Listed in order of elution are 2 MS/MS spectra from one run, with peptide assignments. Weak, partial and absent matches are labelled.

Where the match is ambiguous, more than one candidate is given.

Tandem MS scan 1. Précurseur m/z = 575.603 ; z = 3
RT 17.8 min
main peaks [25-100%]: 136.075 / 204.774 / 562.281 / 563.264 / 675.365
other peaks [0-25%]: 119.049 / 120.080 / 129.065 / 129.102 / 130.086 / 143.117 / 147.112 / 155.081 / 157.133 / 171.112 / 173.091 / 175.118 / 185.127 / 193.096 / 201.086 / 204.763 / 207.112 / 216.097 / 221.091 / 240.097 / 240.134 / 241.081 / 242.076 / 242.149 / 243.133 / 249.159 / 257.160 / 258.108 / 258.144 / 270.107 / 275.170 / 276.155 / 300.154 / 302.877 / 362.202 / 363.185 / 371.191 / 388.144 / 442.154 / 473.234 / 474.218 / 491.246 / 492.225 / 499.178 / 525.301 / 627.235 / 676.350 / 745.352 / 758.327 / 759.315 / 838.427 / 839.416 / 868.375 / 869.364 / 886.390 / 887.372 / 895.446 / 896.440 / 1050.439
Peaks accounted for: 147.112 y1 +K; 275.170 y2 +Q; 362.202 y3 +S; 491.246 y4 +E; 562.281 y5 +A; 675.365 y6 +L; 838.427 y7 +Y; 895.446 y8 +G; 129.065 b2 +AG; 242.149 b3 +L; 371.191 b4 +E; 759.315 b8; 887.372 b10 +AG; 1050.439 b11 +Y; 129.102 y1-H2O; 130.086 y1-NH3; 257.160 y2-H2O; 258.144 y2-NH3; 173.091 y3-NH3²⁺; 473.234 y4-H2O; 474.218 y4-NH3; 869.364 b10-H2O; 143.117 int. GL-CO; 157.133 int. LA-CO; 171.112 int. GL; 185.127 int. LA; 193.096 int. GY-CO; 201.086 int. AE; 216.097 int. SQ; 221.091 int. GY; 243.133 int. LE; 300.154 int. GLE; 136.075 imm Y
Top hit: AGLEQ(deam)GSDAGYLAESQK
Assignment confidence: strong, 85%
Also possible: nothing close
Species: Mus musculus

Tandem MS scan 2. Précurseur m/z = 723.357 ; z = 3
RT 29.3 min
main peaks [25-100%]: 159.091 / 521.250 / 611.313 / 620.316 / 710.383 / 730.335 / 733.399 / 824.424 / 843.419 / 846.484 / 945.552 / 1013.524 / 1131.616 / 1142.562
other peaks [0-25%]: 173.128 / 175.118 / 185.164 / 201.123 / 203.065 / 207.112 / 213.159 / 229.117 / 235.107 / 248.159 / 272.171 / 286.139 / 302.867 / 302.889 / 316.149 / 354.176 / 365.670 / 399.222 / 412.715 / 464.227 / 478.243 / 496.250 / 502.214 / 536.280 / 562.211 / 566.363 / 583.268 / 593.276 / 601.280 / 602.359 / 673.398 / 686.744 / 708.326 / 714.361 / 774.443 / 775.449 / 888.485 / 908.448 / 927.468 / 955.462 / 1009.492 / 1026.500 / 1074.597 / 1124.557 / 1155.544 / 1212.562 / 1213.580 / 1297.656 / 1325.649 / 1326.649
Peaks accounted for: no ion series assigned
Top hit: unassigned

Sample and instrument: The material is from Mus musculus. Co-immunoprecipitation proteomics from mouse hearts to examine interaction partners of BCKDH complex component DBT and of MCCA in wild type versus mitolnc-deficient mice. Specific antibody pull-downs are compared with IgG control pull-downs, with three biological replicates per group, each analysed as several runs. The sample: treatment: anti-DBT antibody pull-down. Digestion of the proteins employed trypsin. For these measurements the instrument was Q Exactive and fragmentation was done by HCD.